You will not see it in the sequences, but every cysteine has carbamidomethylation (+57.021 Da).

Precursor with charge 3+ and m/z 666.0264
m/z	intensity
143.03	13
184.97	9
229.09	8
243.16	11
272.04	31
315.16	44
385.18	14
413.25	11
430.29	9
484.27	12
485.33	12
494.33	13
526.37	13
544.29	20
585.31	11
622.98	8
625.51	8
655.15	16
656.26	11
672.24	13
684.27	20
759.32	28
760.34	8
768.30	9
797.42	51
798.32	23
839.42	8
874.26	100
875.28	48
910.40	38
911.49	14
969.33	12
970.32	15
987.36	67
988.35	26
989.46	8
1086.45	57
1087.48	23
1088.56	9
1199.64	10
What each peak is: 315.16 (y3 +PAK); 430.29 (y4 +D); 544.29 (y5 +N); 672.24 (y6 +Q); 759.32 (y7 +S); 874.26 (y8 +D); 987.36 (y9 +L); 494.33 (y9^2); 1086.45 (y10 +V); 1199.64 (y11 +I); 143.03 (b2 +AA); 272.04 (b3 +E); 385.18 (b4 +L); 684.27 (b7 +GLE); 797.42 (b8 +L); 910.40 (b9 +I); 655.15 (y6-NH3); 485.33 (y9-H2O^2); 760.34 (y7 M+1); 798.32 (b8 M+1); 875.28 (y8 M+1); 911.49 (b9 M+1); 988.35 (y9 M+1); 1087.48 (y10 M+1)
ID: AAELGLELIVLDSQNDPAK 99%
Molecular formula: C87H146N22O31
Calculated monoisotopic mass: 1995.0524 Da
Protein match: Sugar-binding domain protein (HMPREF0389_00295, D6GRT9)
Location: 63-81
Taxon: Filifactor alocis
Order not fixed by the main ion series: G5-E7, P17-K19

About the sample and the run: The material is from Filifactor alocis. The study compares the whole proteomes of a Filifactor alocis reference strain and nine clinical oral isolates by label-free quantification, in triplicate cultures per strain. Strains carrying the RTX toxin gene ftxA are compared with strains lacking it. Experimental condition: material: cells; medium: fastidious anaerobe agar; time: 3 days; extract: tryptic digest (PreOmics iST). The proteins were cleaved with trypsin. Measured on Orbitrap Fusion (HCD). Expect fragment mass errors of up to 0.5 m/z.